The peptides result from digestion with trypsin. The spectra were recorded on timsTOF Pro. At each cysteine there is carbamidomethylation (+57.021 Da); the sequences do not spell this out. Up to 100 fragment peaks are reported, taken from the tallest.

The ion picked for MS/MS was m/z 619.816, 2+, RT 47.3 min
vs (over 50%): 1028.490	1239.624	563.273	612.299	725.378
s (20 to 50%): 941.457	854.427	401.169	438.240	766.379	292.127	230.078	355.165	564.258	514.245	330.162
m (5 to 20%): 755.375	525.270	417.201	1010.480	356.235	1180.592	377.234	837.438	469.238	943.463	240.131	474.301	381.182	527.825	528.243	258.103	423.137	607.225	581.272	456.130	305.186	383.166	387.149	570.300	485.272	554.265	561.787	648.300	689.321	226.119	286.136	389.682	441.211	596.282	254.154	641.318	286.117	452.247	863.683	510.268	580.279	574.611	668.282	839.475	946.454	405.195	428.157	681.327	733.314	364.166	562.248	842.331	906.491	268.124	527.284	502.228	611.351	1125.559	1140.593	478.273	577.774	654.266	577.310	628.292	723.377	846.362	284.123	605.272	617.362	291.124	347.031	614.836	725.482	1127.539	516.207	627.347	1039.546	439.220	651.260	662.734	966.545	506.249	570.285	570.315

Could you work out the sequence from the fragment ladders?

The precursor m/z of 619.816 at charge 2+ translates to a neutral mass of 1237.617 Da.

Stepping through the y ions from the C-terminus, beginning from water plus a proton (19.018):
y 438.240: +419.222 = an unread stretch
y 525.270: +87.030 = S
y 612.299: +87.029 = S
y 725.378: +113.079 = L/I
y 854.427: +129.049 = E
y 941.457: +87.030 = S
y 1028.490: +87.033 = S
y 1125.559: +97.069 = P
From the last y ion to the whole peptide (MH+): 113.07 = L/I

From the N-terminus, the b series, with one proton (1.007) as its origin:
b 514.245: +513.238 = an unread stretch
b 627.347: +113.102 = L/I

Reading, N- to C-terminus: LPSSELSS{419.222} (unresolved stretches are given as masses). Mass does not tell L from I, so L stands for either.

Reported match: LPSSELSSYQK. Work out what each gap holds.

YQK weighs 419.217, for the gap of 419.222.
Calculated mass 1237.619 Da; observed 1237.617 Da.

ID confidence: secure, 99%
Marked peaks:
438.240	y3
525.270	y4
612.299	y5
725.378	y6
854.427	y7
941.457	y8
1028.490	y9
1125.559	y10
563.273	y10^2
514.245	b5
627.347	b6
1010.480	y9-H2O
554.265	y10-H2O^2
946.454	b9-H2O
401.169	int(PSSE)
417.201	int(SSEL)